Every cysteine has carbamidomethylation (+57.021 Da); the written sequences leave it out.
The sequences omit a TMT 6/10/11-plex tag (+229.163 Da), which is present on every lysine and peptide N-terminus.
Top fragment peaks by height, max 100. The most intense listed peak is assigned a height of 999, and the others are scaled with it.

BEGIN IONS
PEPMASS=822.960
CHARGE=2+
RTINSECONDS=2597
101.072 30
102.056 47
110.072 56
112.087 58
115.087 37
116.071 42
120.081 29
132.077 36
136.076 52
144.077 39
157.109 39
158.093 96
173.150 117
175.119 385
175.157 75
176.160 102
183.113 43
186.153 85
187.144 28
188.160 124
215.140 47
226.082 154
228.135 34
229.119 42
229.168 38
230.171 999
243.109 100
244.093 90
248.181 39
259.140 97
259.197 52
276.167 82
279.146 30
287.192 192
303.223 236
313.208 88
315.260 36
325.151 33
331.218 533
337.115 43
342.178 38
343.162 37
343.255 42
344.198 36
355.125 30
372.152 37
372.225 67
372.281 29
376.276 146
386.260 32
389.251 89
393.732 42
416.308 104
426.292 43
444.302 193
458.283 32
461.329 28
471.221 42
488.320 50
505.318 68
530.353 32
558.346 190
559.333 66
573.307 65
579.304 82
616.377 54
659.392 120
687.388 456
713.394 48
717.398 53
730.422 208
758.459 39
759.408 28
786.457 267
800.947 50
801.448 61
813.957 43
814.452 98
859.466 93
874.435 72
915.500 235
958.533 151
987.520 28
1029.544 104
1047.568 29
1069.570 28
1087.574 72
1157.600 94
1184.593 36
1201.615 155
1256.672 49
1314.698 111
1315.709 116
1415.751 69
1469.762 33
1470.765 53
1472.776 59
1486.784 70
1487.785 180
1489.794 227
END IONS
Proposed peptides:
1. TINEVENQVLTR, probability 0.99
Mods: only the fixed ones
Bond coverage: 11 of 11
Source protein: Alpha-actinin-3 (Actn3, O88990)
Protein positions: 740-751
Species: Mus musculus
Precursor neutral mass: 1643.905 Da
Stretches of unproven order: none
Ion assignments:
101.072 → immonium Q
102.056 → immonium E
112.087 → immonium R-NH3
157.109 → y1-H2O
158.093 → y1-NH3
175.119 → y1
187.144 → internal-LT-CO
215.140 → internal-LT
226.082 → internal-NE-H2O
228.135 → internal-IN
229.119 → internal-EV
230.171 → tag ion
243.109 → internal-NQ
244.093 → internal-NE
259.140 → y2-NH3
276.167 → y2
303.223 → a1
325.151 → internal-NEV-H2O
331.218 → b1
342.178 → internal-NQV
343.162 → internal-NEV
372.152 → internal-ENQ
372.225 → y3-NH3
389.251 → y3
416.308 → a2
426.292 → b2-H2O
444.302 → b2
471.221 → internal-VENQ
488.320 → y4
530.353 → a3
558.346 → b3
616.377 → y5
659.392 → a4
687.388 → b4
713.394 → y6-NH3
730.422 → y6
758.459 → a5
786.457 → b5
813.957 → precursor-H2O++
814.452 → precursor-NH3++
859.466 → y7
915.500 → b6
958.533 → y8
1029.544 → b7
1069.570 → y9-H2O
1087.574 → y9
1157.600 → b8
1184.593 → y10-NH3
1201.615 → y10
1256.672 → b9
1314.698 → y11
1315.709 → y11 M+1

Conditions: The sample originates from Mus musculus. enzyme=trypsin. Mass spectrometer: Q Exactive. Fragmentation method: HCD.